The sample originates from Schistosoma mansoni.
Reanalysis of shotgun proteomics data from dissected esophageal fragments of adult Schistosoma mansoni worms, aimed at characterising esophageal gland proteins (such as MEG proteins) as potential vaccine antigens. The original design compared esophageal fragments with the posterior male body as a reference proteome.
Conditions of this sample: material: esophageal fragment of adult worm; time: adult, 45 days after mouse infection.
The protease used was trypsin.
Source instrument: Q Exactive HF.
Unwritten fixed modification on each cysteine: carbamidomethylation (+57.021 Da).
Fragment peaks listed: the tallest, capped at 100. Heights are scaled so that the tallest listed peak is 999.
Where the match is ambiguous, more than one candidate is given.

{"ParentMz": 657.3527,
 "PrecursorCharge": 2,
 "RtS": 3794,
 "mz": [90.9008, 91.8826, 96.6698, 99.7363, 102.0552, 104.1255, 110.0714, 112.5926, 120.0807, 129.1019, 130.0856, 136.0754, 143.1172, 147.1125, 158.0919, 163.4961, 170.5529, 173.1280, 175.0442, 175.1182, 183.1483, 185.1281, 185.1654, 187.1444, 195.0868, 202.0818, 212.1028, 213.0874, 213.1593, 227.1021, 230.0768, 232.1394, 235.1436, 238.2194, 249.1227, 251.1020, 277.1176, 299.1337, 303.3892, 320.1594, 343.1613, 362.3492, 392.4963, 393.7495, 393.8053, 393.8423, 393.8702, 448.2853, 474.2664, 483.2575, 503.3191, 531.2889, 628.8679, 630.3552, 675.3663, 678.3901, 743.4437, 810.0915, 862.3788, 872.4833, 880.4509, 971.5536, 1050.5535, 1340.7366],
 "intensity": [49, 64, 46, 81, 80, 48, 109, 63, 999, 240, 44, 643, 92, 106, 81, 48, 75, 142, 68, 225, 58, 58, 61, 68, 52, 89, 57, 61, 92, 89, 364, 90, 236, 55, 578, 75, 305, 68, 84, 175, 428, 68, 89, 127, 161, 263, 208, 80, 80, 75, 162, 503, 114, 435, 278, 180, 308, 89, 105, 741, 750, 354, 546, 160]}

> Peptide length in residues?
A total of 12 residues.

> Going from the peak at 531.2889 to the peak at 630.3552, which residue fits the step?
For a gap of 99.0663, the match is valine (V), with residue mass 99.0684.

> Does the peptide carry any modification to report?
No.

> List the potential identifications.
NDLVELVGIEGR
Confidence: very high

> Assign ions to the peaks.
175.1182 [y1 +R] | 232.1394 [y2 +G] | 474.2664 [y4 +IE] | 531.2889 [y5 +G] | 630.3552 [y6 +V] | 743.4437 [y7 +L] | 872.4833 [y8 +E] | 971.5536 [y9 +V] | 230.0768 [b2 +ND] | 343.1613 [b3 +L] | 158.0919 [y1-NH3] | 202.0818 [a2] | 102.0552 [imm E]

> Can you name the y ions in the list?
y1, y2, y4, y5, y6, y7, y8 and y9.

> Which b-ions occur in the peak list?
b2 and b3.

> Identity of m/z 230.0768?
m/z 230.0768 represents b2, namely the first 2 residues (ND), charge 1+.